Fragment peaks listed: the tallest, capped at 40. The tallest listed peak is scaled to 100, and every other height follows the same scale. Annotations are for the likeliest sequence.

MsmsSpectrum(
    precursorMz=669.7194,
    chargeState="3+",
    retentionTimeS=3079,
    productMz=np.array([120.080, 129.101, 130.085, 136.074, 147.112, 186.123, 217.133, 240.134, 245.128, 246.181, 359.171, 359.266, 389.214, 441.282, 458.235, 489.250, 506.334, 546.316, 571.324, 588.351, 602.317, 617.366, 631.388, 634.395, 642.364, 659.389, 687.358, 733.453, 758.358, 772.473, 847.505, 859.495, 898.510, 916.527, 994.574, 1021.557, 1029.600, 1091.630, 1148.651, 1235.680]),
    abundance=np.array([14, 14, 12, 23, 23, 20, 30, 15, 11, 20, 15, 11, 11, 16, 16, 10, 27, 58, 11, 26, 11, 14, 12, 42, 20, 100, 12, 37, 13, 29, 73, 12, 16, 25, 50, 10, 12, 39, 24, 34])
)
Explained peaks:
147.112	y1 +K
246.181	y2 +V
359.266	y3 +L
506.334	y4 +F
634.395	y5 +Q
847.505	y7 +NV
994.574	y8 +F
1091.630	y9 +P
546.316	y9++
1148.651	y10 +G
1235.680	y11 +S
441.282	b4
588.351	b5 +F
659.389	b6 +A
772.473	b7 +I
916.527	b9 +SG
129.101	y1-H2O
130.085	y1-NH3
617.366	y5-NH3
571.324	b5-NH3
642.364	b6-NH3
898.510	b9-H2O
217.133	int PF-CO
245.128	int PF
359.171	int PFN
489.250	int FNVQ
120.080	imm. F
First choice: IAK[Carbamidomethyl]AFAISGPFNVQFLVK (confidence 50%); or [Carbamidomethyl]-IAKAFAISGPFNVQFLVK (confidence 25%)
Neutral mass: 2006.136 Da

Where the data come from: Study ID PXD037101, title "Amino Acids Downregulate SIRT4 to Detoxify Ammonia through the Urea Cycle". Taxon: Mus musculus. The study asks how amino acids regulate ammonia removal and shows that SIRT4 removes lysine carbamylation from ornithine transcarbamylase (OTC K307) to inactivate it. These two runs are carbamyl-lysine-enriched peptide analyses of mouse liver, used to screen for carbamylated proteins. Recorded for this sample: material: liver; extract: carbamyl-lysine peptide immunoenrichment. Digestion: trypsin. The instrument was Orbitrap Fusion Lumos, and the fragmentation method was HCD.